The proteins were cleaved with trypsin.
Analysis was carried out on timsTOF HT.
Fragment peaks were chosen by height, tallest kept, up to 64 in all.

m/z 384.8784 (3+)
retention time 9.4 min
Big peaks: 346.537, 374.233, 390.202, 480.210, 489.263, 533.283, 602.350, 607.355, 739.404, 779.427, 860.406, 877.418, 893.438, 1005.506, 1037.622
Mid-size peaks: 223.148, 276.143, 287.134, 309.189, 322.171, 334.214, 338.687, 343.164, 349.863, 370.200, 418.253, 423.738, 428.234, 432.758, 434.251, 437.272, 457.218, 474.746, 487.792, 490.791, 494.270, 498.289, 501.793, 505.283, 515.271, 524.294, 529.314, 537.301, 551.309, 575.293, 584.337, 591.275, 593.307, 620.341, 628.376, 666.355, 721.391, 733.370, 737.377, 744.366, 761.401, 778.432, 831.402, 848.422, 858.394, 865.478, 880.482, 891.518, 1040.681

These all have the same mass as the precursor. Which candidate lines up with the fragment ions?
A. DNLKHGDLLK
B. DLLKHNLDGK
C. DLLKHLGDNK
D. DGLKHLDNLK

Option: D; peptide: DGLKHLDNLK. b and y ion matches: 3 for A, 3 for B, 2 for C and 8 for D.

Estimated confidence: firm
Explained peaks: 276.143: b5^2; 346.537: y9^3; 370.200: y6^2; 374.233: y3; 390.202: b7^2; 434.251: y7^2; 489.263: y4; 490.791: y8^2; 494.270: internal KHLD; 533.283: b5-18; 584.337: y5-18; 602.350: y5; 721.391: y6-18; 739.404: y6; 893.438: b8